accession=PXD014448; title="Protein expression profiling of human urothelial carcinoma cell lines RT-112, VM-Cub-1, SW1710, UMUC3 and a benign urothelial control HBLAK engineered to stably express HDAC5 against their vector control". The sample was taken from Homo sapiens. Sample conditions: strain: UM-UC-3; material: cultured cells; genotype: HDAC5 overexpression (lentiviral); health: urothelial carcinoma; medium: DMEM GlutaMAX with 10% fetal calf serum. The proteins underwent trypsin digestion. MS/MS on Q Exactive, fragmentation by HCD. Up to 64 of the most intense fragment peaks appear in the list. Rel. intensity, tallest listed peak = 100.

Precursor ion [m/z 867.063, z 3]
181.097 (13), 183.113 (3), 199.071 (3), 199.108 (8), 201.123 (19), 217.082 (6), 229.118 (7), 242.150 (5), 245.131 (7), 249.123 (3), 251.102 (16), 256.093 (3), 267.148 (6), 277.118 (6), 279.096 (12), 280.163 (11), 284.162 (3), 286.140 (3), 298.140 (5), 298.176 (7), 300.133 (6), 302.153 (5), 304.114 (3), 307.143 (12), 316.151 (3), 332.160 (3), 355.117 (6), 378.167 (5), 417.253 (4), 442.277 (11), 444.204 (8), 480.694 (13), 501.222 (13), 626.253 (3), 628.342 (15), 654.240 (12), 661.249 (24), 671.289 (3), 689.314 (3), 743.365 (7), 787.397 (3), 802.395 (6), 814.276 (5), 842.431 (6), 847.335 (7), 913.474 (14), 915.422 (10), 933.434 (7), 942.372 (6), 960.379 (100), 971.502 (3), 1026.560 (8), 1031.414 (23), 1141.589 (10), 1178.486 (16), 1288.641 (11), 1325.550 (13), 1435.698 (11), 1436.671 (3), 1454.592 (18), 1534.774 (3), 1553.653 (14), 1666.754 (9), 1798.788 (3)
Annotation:
| m/z | ion |
|---|---|
| 307.143 | y2 |
| 444.204 | y3 |
| 501.222 | y4 |
| 661.249 | y5 |
| 847.335 | y6 |
| 960.379 | y7 |
| 480.694 | y7++ |
| 1031.414 | y8 |
| 1178.486 | y9 |
| 1325.550 | y10 |
| 1454.592 | y11 |
| 1553.653 | y12 |
| 1666.754 | y13 |
| 201.123 | b2 |
| 316.151 | b3 |
| 689.314 | b8 |
| 802.395 | b9 |
| 933.434 | b10 |
| 183.113 | b2-H2O |
| 298.140 | b3-H2O |
| 671.289 | b8-H2O |
| 915.422 | b10-H2O |
| 199.071 | DT-H2O internal |
| 217.082 | DT internal |
| 229.118 | VE internal |
| 242.150 | AGL internal |
| 245.131 | LM internal |
| 249.123 | EF-CO internal |
| 277.118 | EF internal |
| 300.133 | P[Oxidation]W internal |
| 302.153 | GLM internal |
| 304.114 | SDT internal |
| 332.160 | FAP[Oxidation] internal |
| 355.117 | C[Carbamidomethyl]GH internal |
| 814.276 | P[Oxidation]WC[Carbamidomethyl]GHC[Carbamidomethyl] internal |
Peptide candidates:
  ISDTGSAGLMLVEFFAP[Oxidation]WC[Carbamidomethyl]GHC[Carbamidomethyl]K (prob. 85%)
  ISDTGSAGLMLVEFFAPW[Oxidation]C[Carbamidomethyl]GHC[Carbamidomethyl]K (prob. 15%)
Modified residues: oxidation on P17, carbamidomethylation on C19 and carbamidomethylation on C22 | Intensity explained: 64% | Bond coverage: 16 of 22 | Source protein: Protein disulfide-isomerase A3 (PDIA3, P30101) | Protein's organism: Homo sapiens | Measured neutral mass: 2598.167 Da | Order not fixed by the main ion series: I1-S2, T4-G8, C22-K23